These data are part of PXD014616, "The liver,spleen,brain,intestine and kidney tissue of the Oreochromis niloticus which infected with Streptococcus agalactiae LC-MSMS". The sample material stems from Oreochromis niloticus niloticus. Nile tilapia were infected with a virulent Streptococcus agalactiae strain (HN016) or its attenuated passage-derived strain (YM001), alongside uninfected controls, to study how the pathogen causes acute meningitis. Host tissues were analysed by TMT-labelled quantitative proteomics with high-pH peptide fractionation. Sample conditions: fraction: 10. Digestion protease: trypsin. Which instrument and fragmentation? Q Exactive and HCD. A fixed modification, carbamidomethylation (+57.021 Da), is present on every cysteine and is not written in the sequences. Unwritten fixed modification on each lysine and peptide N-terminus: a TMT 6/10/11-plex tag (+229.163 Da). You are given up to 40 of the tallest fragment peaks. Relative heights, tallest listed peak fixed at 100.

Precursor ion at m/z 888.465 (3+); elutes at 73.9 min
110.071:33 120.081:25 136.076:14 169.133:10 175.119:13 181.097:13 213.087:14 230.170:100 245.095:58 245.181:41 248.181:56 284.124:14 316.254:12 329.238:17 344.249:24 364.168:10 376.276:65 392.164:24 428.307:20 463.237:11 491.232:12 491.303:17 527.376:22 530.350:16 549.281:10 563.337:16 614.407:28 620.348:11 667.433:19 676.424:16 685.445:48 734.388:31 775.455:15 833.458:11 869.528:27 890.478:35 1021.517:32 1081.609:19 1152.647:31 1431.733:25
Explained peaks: {"120.08": "immonium F", "213.09": "int PD", "230.17": "intact tag", "245.10": "int PM[+15.9949]", "284.12": "int PDA", "329.24": "b1", "376.28": "y1", "392.16": "int PM[+15.9949]F", "428.31": "b2", "491.23": "int PM[+15.9949]FV", "491.30": "y2", "527.38": "b3", "614.41": "b4", "620.35": "y3", "667.43": "b5-18", "685.45": "b5", "734.39": "y4", "833.46": "y5", "869.53": "b7", "890.48": "y6", "1021.52": "y7", "1081.61": "b9", "1152.65": "b10"}
Top candidate: VVVSAPSPDAPM[+15.9949]FVMGVNEDK
Probability: 0.95
Lower-ranked matches: n/a
Mods: oxidation on M12 | Elemental formula: C112[13C]8H193N25[15N]2O36S2 | Calculated mass: 2662.3752 Da | Matched intensity: 67% | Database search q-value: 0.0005